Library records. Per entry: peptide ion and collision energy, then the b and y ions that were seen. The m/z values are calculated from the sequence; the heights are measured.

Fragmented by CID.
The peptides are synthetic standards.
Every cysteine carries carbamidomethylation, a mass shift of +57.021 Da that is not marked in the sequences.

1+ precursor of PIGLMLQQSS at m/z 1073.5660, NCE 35
381.25 8 b4
449.20 5 y4
512.29 22 b5
562.28 14 y5
625.37 77 b6
693.32 9 y6
753.43 98 b7
806.41 4 y7
863.43 38 y8
881.49 100 b8
968.52 94 b9

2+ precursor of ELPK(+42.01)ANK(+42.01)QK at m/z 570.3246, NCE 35
445.28 1 y3
449.26 100 y7++
559.32 5 y4
630.36 6 y5
897.52 5 y7

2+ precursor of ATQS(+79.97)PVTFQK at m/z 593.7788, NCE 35
173.09 1 b2
275.17 9 y2
301.15 3 b3
360.21 2 y6++
422.24 45 y3
443.71 2 y7++
468.15 3 b4
507.74 100 y8++
523.29 68 y4
558.26 25 y9++
565.20 3 b5
622.36 4 y5
664.27 11 b6
719.41 55 y6
765.32 5 b7
886.41 34 y7
912.39 3 b8
1014.47 3 y8
1040.44 10 b9

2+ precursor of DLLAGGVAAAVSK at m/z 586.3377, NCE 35
229.12 28 b2
234.14 16 y2
333.21 10 y3
342.20 45 b3
404.25 18 y4
413.24 43 b4
470.26 17 b5
472.28 37 y11++
475.29 23 y5
527.28 7 b6
528.82 3 y12++
546.32 38 y6
626.35 26 b7
645.39 10 y7
697.39 17 b8
702.41 29 y8
759.44 100 y9
768.43 15 b9
830.47 92 y10
839.46 12 b10
938.53 31 b11
943.56 21 y11
1025.56 5 b12

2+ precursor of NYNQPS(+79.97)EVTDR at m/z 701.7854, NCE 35
278.11 26 b2
290.15 5 y2
310.16 3 y5++
391.19 18 y3
392.16 13 b3
393.66 2 y6++
442.18 4 y7++
490.26 9 y4
506.21 1 y8++
520.22 55 b4
563.23 10 y9++
617.27 3 b5
619.30 5 y5
644.76 24 y10++
786.30 20 y6
883.36 100 y7
913.31 4 b7
1011.41 5 y8
1012.38 3 b8
1125.46 15 y9
1228.45 4 b10

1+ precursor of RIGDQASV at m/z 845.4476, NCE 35
270.19 1 b2
327.21 3 b3
442.24 100 b4
570.30 6 b5
641.34 6 b6
689.35 1 y7
728.37 10 b7

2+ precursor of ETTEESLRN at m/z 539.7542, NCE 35
231.10 15 b2
289.16 69 y2
309.66 2 y5++
332.15 2 b3
374.19 5 y6++
402.25 43 y3
424.71 60 y7++
461.19 11 b4
473.73 52 b8++
475.23 5 y8++
489.28 100 y4
590.23 5 b5
618.32 68 y5
677.26 5 b6
747.36 18 y6
790.35 6 b7
848.41 28 y7
946.45 48 b8
949.46 5 y8

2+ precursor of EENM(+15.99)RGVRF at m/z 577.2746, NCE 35
416.68 43 b7++
448.23 57 y7++
478.28 29 y4
494.74 100 b8++
512.75 71 y8++

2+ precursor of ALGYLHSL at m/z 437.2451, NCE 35
185.13 27 b2
242.15 3 b3
345.18 2 y6++
356.19 3 y3
371.70 5 b7++
401.73 6 y7++
405.21 8 b4
469.28 15 y4
518.30 2 b5
632.34 5 y5
655.36 1 b6
689.36 100 y6
742.39 2 b7